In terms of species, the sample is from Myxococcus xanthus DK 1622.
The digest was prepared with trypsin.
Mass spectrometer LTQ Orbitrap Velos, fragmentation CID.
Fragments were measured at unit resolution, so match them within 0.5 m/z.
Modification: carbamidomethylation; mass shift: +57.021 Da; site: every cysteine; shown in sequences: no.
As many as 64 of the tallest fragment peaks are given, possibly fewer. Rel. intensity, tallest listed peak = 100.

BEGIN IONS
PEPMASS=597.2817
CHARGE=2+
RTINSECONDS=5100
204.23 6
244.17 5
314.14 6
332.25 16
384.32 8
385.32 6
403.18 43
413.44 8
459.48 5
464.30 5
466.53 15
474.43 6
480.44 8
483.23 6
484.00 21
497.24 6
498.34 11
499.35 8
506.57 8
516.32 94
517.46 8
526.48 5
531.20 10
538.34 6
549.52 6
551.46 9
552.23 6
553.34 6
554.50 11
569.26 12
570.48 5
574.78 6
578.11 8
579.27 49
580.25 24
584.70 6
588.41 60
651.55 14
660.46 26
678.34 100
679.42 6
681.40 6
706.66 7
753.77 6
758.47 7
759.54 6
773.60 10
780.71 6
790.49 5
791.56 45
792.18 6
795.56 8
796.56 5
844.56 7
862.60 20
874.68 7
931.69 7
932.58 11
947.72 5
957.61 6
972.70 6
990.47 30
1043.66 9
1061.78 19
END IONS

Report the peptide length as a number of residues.
11 residues long.

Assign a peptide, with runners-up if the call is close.
TFADGWLAQAN 99%

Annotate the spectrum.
{"678.34": "b6", "516.32": "y5", "588.41": "precursor-H2O++", "791.56": "b7", "403.18": "y4", "990.47": "b9", "660.46": "b6-H2O", "862.60": "b8", "1061.78": "b10", "332.25": "y3", "498.34": "y5-H2O", "773.60": "b7-H2O", "1043.66": "b10-H2O", "517.46": "y5 13C", "844.56": "b8-H2O", "204.23": "y2", "679.42": "b6 13C", "314.14": "y3-H2O"}

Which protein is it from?
TonB-dependent transporter Oar (oar, P38370), residues 836 to 846; it is shared, with other genes numbering 2.

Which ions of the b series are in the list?
b6, b7, b8, b9 and b10.

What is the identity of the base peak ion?
At m/z 678.34 the ion is b6, which denotes the first 6 residues (TFADGW), charge 1+.